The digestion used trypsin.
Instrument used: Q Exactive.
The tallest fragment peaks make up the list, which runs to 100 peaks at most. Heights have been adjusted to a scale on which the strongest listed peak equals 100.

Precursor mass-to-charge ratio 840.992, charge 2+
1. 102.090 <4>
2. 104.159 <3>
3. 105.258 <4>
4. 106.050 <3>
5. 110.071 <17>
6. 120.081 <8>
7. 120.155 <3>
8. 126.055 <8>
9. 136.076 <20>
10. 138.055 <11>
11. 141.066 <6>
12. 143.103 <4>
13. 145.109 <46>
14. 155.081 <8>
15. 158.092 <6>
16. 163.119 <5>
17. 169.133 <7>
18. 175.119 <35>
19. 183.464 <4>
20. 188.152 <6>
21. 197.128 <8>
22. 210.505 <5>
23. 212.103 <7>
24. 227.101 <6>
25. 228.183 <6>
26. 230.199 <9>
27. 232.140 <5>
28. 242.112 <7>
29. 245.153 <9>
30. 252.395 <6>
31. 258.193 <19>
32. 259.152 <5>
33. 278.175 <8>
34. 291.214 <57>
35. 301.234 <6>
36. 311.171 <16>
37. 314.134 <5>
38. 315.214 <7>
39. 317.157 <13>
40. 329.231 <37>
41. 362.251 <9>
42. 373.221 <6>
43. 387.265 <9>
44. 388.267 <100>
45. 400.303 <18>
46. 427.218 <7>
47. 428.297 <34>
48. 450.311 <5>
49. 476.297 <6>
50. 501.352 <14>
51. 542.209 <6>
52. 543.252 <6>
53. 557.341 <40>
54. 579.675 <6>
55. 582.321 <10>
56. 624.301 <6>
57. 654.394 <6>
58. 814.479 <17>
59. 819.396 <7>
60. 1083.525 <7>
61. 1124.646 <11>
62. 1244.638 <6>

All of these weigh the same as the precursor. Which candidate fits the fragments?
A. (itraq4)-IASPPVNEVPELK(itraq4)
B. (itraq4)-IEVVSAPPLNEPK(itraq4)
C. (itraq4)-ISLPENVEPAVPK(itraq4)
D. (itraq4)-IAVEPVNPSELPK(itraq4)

Option: D; peptide: (itraq4)-IAVEPVNPSELPK(itraq4). Count of matched b and y ions: 3 for A, 3 for B, 3 for C and 10 for D.

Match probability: 99%
Fragment ions: 145.109 whole tag | 169.133 internal PV-CO | 197.128 internal PV | 212.103 internal NP | 227.101 internal EP | 230.199 a1 | 258.193 b1 | 291.214 y1 | 301.234 a2 | 311.171 internal PVN | 314.134 internal PSE | 329.231 b2 | 388.267 y2 | 400.303 a3 | 427.218 internal PSEL | 428.297 b3 | 501.352 y3 | 557.341 b4 | 624.301 internal PVNPSE | 654.394 b5 | 814.479 y6 | 1124.646 y9